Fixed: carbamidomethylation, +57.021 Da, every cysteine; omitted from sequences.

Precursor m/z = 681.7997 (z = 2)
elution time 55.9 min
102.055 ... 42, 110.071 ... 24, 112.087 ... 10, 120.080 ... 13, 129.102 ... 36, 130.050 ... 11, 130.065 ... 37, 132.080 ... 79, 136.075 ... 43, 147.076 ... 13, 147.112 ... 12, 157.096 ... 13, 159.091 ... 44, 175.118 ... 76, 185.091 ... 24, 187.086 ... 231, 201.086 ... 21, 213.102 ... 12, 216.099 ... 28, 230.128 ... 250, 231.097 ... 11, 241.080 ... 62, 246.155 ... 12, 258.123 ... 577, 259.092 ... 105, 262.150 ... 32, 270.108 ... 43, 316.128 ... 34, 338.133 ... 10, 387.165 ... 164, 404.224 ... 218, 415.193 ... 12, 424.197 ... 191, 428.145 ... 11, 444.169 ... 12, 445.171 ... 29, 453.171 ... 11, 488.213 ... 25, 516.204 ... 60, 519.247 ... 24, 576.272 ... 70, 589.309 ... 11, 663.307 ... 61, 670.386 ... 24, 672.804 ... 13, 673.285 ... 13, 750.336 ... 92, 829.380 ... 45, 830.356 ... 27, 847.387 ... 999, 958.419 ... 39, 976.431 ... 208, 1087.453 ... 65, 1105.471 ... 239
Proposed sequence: AWEEPSSGN[Deamidated]GTAR
Match probability: 0.99
Modified residues: deamidation on N9; Formula: C56H83N17O23; Theoretical neutral mass: 1361.5848 Da; Mass error: +0.1 ppm; Matched intensity: 84%; Protein match: Protein RCC2 (RCC2, Q9P258); Protein positions: 10-22; Stretches of unproven order: A1-W2, G10-T11
Peak assignments:
ion	m/z
y9	847.387
b2	258.123
a2	230.128
y11	1105.471
y4	404.224
y10	976.431
y9(2+)	424.197
b3	387.165
int. EE	259.092
y8	750.336
y1	175.118
y6	576.272
y11-H2O	1087.453
int. EE-H2O	241.080
y7	663.307
b4	516.204
y9-H2O	829.380
imm(W)	159.091
imm(E)	102.055
y10-H2O	958.419
int. WE	316.128
int. WEE	445.171
y9-NH3	830.356
a4	488.213
int. PS	185.091
y5	519.247
int. PS-CO	157.096
precursor-NH3(2+)	673.285
y2	246.155
int. PSSGN[Deamidated]	444.169
y9-H2O(2+)	415.193
int. EE-CO	231.097
imm(R-NH3)	112.087

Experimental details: The sample material stems from Homo sapiens. Sample details: material: colorectal tissue, microdissected cells (FFPE); clinical group: cancer. Fragmentation was carried out by HCD.